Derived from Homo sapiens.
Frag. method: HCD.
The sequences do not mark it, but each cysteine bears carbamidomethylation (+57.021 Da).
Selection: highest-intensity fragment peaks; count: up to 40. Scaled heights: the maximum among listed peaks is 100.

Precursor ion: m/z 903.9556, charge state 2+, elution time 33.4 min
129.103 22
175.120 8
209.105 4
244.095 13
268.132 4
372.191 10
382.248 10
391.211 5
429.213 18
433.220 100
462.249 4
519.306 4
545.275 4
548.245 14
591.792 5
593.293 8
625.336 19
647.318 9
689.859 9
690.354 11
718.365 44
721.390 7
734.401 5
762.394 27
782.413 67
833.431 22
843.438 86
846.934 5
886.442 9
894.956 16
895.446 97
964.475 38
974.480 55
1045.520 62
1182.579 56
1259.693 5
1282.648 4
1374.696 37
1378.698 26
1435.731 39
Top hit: NEKGPVHAMPVVDSGNR
Estimated confidence: 99%
Next best: -
Modifications: none | Formula: C75H123N25O25S | Theoretical neutral mass: 1805.8843 Da | Backbone bonds with an ion: 12 of 16 | Protein match: PDCD10 and GCKIII kinases-associated protein 1 (PGCKA1, Q8IY42) | Residues: 256-272 | Protein's organism: Homo sapiens | Measured neutral mass: 1805.897 Da | Order not shown by the fragments: P5-V6, P10-V11, S14-N16
Ion assignments: y1+ (175.120) | y4+ (433.220) | y5+ (548.245) | y6+ (647.318) | y8+ (843.438) | y9+ (974.480) | y10+ (1045.520) | y11+ (1182.579) | y11++ (591.792) | y13+ (1378.698) | y13++ (689.859) | y14+ (1435.731) | y14++ (718.365) | y15++ (782.413) | y16++ (846.934) | b2+ (244.095) | b3+ (372.191) | b4+ (429.213) | b6+ (625.336) | b7+ (762.394) | b8+ (833.431) | b9+ (964.475) | b13+ (1374.696) | a7+ (734.401) | p-H2O++ (894.956) | p-NH3++ (895.446) | internal HA (209.105) | internal KGPV (382.248) | internal GPVH (391.211)